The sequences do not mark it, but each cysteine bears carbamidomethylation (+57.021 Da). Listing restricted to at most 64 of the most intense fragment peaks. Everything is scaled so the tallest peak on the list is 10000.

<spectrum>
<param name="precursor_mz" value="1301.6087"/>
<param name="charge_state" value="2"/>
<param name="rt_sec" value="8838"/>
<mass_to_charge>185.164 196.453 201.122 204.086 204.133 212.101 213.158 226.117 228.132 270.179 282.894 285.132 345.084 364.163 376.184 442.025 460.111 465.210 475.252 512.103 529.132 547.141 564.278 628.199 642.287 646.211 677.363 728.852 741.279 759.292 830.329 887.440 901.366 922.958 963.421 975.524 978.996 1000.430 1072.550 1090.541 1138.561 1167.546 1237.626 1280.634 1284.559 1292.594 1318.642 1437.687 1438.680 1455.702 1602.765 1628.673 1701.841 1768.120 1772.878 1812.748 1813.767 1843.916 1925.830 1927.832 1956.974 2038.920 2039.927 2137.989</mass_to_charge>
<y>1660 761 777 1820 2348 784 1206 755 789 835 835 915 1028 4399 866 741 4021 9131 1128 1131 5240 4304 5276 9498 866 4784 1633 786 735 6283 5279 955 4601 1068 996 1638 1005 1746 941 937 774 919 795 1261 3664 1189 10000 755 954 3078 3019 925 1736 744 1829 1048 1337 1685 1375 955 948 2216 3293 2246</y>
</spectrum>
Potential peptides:
  CSN[-17.0265]DSVLAAVFHPMDANLIVTCGK [70%]
  something unlisted [30%]
Peak assignments: y12 1318.64, b6-H2O 628.20, y4 465.21, b7 759.29, b8 830.33, y5 564.28, b5-H2O 529.13, b6 646.21, b9 901.37, y3 364.16, b5 547.14, b4 460.11, b12 1284.56, b19 13C 2039.93, y13 1455.70, y14 1602.77, y2 204.13, b20 2137.99, b19 2038.92, y16 1772.88, b10 1000.43, y15 1701.84, y17 1843.92, internal VL-CO 185.16, y9 975.52, y6 677.36, b18 1925.83, internal VL 213.16, precursor-H2O++ 1292.59, b17 1812.75, b3 345.08, y18++ 979.00, b18++ 963.42, y13-NH3 1438.68, y18 1956.97, y10 1090.54, internal FH 285.13, internal PMDANL 642.29, internal NL 228.13, internal VT 201.12, y13-H2O 1437.69, b7-H2O 741.28

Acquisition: organism=Sparus aurata. Experimental condition: material: skin mucus; treatment: hypoxia. Proteins were proteolysed with trypsin. Recorded on Q Exactive.